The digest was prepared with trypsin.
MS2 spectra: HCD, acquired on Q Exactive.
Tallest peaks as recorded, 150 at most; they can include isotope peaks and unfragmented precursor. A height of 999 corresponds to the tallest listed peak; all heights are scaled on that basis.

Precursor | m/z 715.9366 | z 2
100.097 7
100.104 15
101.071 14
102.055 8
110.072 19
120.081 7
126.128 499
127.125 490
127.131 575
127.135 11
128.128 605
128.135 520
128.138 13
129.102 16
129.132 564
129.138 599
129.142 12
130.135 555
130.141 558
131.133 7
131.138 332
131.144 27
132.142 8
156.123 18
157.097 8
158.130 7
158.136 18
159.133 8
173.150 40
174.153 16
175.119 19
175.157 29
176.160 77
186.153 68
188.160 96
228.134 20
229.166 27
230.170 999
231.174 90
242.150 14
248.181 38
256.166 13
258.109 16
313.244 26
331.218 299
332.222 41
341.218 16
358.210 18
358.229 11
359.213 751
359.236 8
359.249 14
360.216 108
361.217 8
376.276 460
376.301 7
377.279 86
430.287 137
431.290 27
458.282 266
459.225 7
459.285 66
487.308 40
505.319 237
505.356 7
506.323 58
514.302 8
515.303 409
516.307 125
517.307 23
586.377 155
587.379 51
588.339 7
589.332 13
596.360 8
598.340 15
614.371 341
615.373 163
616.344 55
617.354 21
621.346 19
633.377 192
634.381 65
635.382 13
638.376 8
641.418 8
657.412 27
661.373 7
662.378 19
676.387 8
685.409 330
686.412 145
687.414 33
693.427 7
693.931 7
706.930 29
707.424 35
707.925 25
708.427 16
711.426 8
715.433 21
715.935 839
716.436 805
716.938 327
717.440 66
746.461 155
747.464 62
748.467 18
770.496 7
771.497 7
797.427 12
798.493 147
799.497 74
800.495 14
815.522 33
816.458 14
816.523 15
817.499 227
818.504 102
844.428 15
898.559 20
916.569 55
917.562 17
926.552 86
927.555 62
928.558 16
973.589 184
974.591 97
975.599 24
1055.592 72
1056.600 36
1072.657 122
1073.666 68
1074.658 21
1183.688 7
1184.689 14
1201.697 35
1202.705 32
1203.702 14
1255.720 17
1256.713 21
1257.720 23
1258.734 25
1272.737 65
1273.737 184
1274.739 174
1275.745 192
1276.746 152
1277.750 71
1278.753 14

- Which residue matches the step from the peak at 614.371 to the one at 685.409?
  gap=71.038; residue=alanine (A); residue mass=71.037

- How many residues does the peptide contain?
  The peptide has 9 residues.

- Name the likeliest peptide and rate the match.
  1) [+229.1629]-EVGVALQEK[+229.1629] - 99%

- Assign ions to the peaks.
  376.276 y1; 505.319 y2; 633.377 y3; 746.461 y4; 817.499 y5; 916.569 y6; 973.589 y7; 1072.657 y8; 359.213 b1; 458.282 b2; 515.303 b3; 614.371 b4; 685.409 b5; 798.493 b6; 926.552 b7; 1055.592 b8; 359.249 y1-17; 898.559 y6-18; 596.360 b4-18; 331.218 a1; 430.287 a2; 487.308 a3; 586.377 a4; 657.412 a5; 770.496 a6; 706.930 p-18^2; 707.424 p-17^2; 715.935 p^2; 129.102 internal VG-28; 157.097 internal VG; 228.134 internal GVA; 242.150 internal LQ; 256.166 internal VGV; 258.109 internal QE; 341.218 internal GVAL; 101.071 imm. Q; 102.055 imm. E; 230.170 intact tag; 126.128 reporter; 127.125 reporter; 127.131 reporter; 127.135 reporter; 128.128 reporter; 128.135 reporter; 128.138 reporter; 129.132 reporter; 129.138 reporter; 129.142 reporter; 130.135 reporter; 130.141 reporter; 131.133 reporter; 131.138 reporter; 131.144 reporter; 132.142 reporter 13C; 231.174 intact tag 13C; 332.222 a1 13C; 360.216 b1 13C; 361.217 b1 13C2; 377.279 y1 13C; 431.290 a2 13C; 459.285 b2 13C; 506.323 y2 13C; 516.307 b3 13C; 517.307 b3 13C2; 587.379 a4 13C; 615.373 b4 13C; 634.381 y3 13C; 635.382 y3 13C2; 686.412 b5 13C; 687.414 b5 13C2; 707.925 p-17^2 13C; 708.427 p-17^2 13C2; 716.436 p^2 13C; 716.938 p^2 13C2; 717.440 p^2 13C3; 747.464 y4 13C; 748.467 y4 13C2; 771.497 a6 13C; 799.497 b6 13C; 800.495 b6 13C2; 818.504 y5 13C; 927.555 b7 13C; 928.558 b7 13C2; 974.591 y7 13C; 975.599 y7 13C2; 1056.600 b8 13C; 1073.666 y8 13C

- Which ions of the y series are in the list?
  y1, y2, y3, y4, y5, y6, y7 and y8.

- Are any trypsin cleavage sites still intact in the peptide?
  There are none.